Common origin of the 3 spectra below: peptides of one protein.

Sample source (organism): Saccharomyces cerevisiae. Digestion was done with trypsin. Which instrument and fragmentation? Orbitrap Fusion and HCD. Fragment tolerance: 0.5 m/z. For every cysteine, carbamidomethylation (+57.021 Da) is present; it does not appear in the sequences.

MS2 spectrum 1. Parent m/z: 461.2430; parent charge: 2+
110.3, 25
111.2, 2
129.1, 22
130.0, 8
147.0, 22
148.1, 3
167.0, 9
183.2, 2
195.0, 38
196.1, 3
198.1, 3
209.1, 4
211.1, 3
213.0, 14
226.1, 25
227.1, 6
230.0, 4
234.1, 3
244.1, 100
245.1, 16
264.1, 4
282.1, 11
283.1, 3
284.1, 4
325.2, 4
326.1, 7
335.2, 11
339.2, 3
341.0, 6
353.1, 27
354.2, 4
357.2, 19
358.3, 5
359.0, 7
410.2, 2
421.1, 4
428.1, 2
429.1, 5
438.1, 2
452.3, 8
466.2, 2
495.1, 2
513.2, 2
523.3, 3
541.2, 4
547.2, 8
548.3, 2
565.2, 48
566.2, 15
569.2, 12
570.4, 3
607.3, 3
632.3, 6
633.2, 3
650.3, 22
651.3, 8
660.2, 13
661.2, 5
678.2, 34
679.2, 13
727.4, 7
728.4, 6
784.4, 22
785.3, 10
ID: HGSAPDLPK
Estimated confidence: 99%
Not ruled out: none
Interpreted peaks:
* 147.0 = y1
* 244.1 = y2
* 357.2 = y3
* 569.2 = y5
* 727.4 = y7
* 784.4 = y8
* 195.0 = b2
* 282.1 = b3
* 353.1 = b4
* 565.2 = b6
* 678.2 = b7
* 129.1 = y1-H2O
* 226.1 = y2-H2O
* 339.2 = y3-H2O
* 264.1 = b3-H2O
* 335.2 = b4-H2O
* 547.2 = b6-H2O
* 660.2 = b7-H2O
* 167.0 = a2
* 650.3 = a7
* 452.3 = prec-H2O++
* 354.2 = b4 iso1
* 358.3 = y3 iso1
* 548.3 = b6-H2O iso1
* 566.2 = b6 iso1
* 570.4 = y5 iso1
* 661.2 = b7-H2O iso1
* 679.2 = b7 iso1
* 785.3 = y8 iso1

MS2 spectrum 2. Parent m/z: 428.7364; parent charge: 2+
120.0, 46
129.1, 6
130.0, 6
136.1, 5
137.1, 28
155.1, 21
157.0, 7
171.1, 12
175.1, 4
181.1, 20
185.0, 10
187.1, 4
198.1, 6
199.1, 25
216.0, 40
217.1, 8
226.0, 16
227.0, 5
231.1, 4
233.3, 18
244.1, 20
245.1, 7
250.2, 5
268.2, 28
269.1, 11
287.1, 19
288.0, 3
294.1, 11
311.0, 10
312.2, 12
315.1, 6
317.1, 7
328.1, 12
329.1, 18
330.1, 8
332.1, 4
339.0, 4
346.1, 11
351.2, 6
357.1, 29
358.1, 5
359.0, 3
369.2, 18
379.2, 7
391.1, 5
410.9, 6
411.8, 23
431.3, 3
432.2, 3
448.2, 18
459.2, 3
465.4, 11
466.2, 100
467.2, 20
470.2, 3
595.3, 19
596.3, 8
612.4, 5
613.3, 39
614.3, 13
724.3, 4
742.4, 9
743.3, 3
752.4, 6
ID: NEFPTLK[+8.0142]
Estimated confidence: 99%
Not ruled out: none
Interpreted peaks:
* 155.1 = y1
* 268.2 = y2
* 369.2 = y3
* 466.2 = y4
* 613.3 = y5
* 742.4 = y6
* 244.1 = b2
* 391.1 = b3
* 137.1 = y1-H2O
* 250.2 = y2-H2O
* 351.2 = y3-H2O
* 448.2 = y4-H2O
* 724.3 = y6-H2O
* 226.0 = b2-H2O
* 470.2 = b4-H2O
* 216.0 = a2
* 120.0 = Imm-F
* 467.2 = y4 iso1
* 614.3 = y5 iso1
* 743.3 = y6 iso1

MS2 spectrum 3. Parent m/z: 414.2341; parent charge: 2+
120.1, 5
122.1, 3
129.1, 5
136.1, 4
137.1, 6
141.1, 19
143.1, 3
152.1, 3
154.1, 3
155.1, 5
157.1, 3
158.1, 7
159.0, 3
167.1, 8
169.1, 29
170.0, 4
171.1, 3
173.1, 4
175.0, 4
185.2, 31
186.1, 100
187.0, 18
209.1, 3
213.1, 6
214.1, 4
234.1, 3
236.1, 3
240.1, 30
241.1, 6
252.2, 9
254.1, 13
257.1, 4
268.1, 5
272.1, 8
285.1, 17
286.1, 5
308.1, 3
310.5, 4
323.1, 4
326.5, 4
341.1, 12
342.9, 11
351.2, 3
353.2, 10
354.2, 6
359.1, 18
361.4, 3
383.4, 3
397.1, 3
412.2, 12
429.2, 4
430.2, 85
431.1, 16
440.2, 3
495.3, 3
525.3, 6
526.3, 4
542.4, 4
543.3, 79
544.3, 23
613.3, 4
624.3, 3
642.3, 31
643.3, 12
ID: ANVLASSR[+10.0083]
Estimated confidence: 99%
Not ruled out: none
Interpreted peaks:
* 185.2 = y1
* 272.1 = y2
* 359.1 = y3
* 430.2 = y4
* 543.3 = y5
* 642.3 = y6
* 186.1 = b2
* 285.1 = b3
* 643.3 = b7
* 167.1 = y1-H2O
* 254.1 = y2-H2O
* 341.1 = y3-H2O
* 412.2 = y4-H2O
* 525.3 = y5-H2O
* 169.1 = b2-NH3
* 268.1 = b3-NH3
* 158.1 = a2
* 257.1 = a3
* 431.1 = y4 iso1
* 544.3 = y5 iso1

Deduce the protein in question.
3-isopropylmalate dehydrogenase (LEU2, P04173).

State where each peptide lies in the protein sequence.
ANVLASSR (193-200), NEFPTLK (212-218), HGSAPDLPK (288-296).

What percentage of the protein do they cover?
Coverage = 24/364 residues = 7%.